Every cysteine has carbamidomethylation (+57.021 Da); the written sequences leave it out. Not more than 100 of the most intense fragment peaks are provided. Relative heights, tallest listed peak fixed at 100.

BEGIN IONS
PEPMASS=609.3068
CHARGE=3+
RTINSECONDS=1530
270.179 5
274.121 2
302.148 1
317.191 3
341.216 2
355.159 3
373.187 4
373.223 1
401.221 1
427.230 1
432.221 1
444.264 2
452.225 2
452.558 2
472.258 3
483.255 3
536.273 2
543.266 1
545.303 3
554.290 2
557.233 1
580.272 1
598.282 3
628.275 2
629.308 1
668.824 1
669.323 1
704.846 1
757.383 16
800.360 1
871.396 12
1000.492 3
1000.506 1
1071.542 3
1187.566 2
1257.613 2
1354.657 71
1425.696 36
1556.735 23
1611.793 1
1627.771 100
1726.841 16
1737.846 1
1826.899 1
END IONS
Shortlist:
1) VVAMAPADAKDPDLDAAR, probability 99%
Chemical formula: C77H128N22O27S
Calculated mass: 1824.9040 Da
Bond coverage: 12 of 17
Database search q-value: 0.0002
Measured neutral mass: 1824.899 Da
Assignments:
317.19  y3+ +AAR
432.22  y4+ +D
545.30  y5+ +L
757.38  y7+ +PD
1000.51  y9+ +KD
1071.54  y10+ +A
536.27  y10++
1257.61  y12+ +AD
629.31  y12++
1354.66  y13+ +P
1425.70  y14+ +A
1556.74  y15+ +M
1627.77  y16+ +A
543.27  y16+++
1726.84  y17+ +V
270.18  b3+ +VVA
401.22  b4+ +M
472.26  b5+ +A
668.82  y13-H2O++
669.32  y13-NH3++
444.26  a5+
274.12  int(AMA)
355.16  int(APAD)
373.19  int(VAMA)
483.26  int(PADAK)
598.28  int(PADAKD)

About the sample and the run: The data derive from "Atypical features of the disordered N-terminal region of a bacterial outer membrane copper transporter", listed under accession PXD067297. Species sampled: Caulobacter vibrioides NA1000. Recorded for this sample: strain: NA1000; medium: PYE. The peptides come from proteins digested with trypsin. What were the spectra measured on? timsTOF Pro.